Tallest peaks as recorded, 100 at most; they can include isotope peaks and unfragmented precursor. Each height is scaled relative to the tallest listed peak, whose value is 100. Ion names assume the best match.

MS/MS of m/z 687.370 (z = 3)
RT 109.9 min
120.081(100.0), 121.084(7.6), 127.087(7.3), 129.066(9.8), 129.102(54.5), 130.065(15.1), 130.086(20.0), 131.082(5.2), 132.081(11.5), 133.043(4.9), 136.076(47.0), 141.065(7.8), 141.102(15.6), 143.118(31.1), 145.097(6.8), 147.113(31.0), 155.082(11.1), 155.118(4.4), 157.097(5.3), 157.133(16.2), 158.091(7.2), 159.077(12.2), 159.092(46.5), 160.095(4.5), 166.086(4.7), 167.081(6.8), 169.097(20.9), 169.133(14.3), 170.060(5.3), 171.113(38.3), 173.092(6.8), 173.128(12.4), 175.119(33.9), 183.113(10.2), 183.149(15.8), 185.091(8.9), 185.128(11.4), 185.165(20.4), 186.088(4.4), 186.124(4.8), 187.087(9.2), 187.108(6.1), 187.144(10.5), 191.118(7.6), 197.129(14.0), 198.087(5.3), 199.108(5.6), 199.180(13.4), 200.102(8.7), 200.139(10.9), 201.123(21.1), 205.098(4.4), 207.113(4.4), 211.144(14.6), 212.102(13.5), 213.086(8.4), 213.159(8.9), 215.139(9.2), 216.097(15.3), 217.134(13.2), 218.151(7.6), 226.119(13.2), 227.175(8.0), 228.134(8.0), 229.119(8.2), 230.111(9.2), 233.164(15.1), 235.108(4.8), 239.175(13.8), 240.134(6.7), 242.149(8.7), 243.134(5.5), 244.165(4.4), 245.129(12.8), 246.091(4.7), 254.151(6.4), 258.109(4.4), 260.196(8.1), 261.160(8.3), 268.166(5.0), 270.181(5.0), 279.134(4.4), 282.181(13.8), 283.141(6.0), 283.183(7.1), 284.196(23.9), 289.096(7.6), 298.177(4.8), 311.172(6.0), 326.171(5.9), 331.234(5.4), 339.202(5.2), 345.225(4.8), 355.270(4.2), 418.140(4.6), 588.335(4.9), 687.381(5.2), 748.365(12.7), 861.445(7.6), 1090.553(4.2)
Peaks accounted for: 147.113 y1 +K | 218.151 y2 +A | 331.234 y3 +L | 588.335 y5 +QE | 748.365 y6 +C(cam) | 861.445 y7 +I | 1090.553 y10 +GTA | 171.113 b2 +VA | 284.196 b3 +L | 129.102 y1-H2O | 130.086 y1-NH3 | 200.139 y2-H2O | 201.123 y2-NH3 | 143.118 a2 | 133.043 imm. C(cam)
Best candidate: VALVTGAMGGIGTAIC(cam)QELAK
Conf.: tentative, 60%
Runners-up: VALVTGAMGGLGTAIC(cam)QELAK (speculative, 30%)

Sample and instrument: Long-term metaproteomics, resolved with metagenomes, was combined with ex situ kinetic tests to study the ecophysiology of a nitrous oxide (N2O)-emitting wastewater treatment plant community across seasons. The aim was to find the environmental and operational triggers of nitrification imbalance that lead to N2O emissions. Runs are activated sludge biomass samples collected over time. Experimental condition: organism: wastewater treatment plant microbial community; extract: total protein, tryptic peptides. Digestion protease: trypsin. For these measurements the instrument was Q Exactive Plus and fragmentation was done by HCD.